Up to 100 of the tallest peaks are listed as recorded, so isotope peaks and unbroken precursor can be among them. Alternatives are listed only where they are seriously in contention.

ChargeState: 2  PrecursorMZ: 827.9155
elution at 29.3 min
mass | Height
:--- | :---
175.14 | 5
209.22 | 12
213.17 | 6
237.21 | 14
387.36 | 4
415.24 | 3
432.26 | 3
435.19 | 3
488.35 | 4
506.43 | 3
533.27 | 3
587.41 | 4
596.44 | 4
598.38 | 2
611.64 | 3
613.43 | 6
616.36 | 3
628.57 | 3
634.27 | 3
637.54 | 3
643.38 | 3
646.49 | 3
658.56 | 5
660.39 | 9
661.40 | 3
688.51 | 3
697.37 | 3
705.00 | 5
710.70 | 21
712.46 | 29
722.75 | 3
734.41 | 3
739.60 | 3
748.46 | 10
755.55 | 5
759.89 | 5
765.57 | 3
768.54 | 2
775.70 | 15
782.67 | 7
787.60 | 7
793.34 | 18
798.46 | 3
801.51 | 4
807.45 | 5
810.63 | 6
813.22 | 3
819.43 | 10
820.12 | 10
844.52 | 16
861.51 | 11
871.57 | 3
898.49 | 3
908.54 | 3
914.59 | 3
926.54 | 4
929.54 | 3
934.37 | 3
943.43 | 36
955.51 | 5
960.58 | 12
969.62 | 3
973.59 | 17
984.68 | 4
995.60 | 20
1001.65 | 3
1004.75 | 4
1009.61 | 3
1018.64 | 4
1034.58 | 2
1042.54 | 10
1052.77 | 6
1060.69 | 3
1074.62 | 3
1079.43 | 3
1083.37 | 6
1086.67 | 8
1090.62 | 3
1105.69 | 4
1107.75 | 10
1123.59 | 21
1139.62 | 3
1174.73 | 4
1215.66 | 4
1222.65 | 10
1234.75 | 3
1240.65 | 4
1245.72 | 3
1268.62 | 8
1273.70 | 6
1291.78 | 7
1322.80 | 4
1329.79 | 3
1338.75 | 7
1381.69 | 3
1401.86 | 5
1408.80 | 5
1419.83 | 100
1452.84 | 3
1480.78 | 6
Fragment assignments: y1 = 175.14, y3 = 387.36, y5 = 613.43, y6 = 712.46, y8 = 898.49, y9 = 995.60, y12 = 1338.75, b3 = 432.26, b5 = 660.39, b8 = 943.43, b9 = 1042.54, b10 = 1139.62, b11 = 1268.62, b12 = 1381.69, b13 = 1480.78, y5-NH3 = 596.44, b3-NH3 = 415.24, b5-NH3 = 643.38, a11 = 1240.65, b5 M+1 = 661.40
Candidate: C[Carbamidomethyl]RDVEPADVPEIVR
Probability: 0.99
Mods: carbamidomethylation on C1; Calculated monoisotopic mass: 1653.8145 Da; Neutral mass: 1653.816 Da

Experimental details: Sample details: run type: fraction series; organism: Candidatus Nanohaloarchaeum antarcticus with Halorubrum lacusprofundi (enrichment co-culture); material: cells (whole cell protein extract); extract: SDS-PAGE gel slice, in-gel trypsin digest; fraction: gel slice below 52 kDa. Proteins were digested with trypsin. Instrument used: Orbitrap Fusion Lumos. MS2 resolution: low (0.5 m/z tolerance).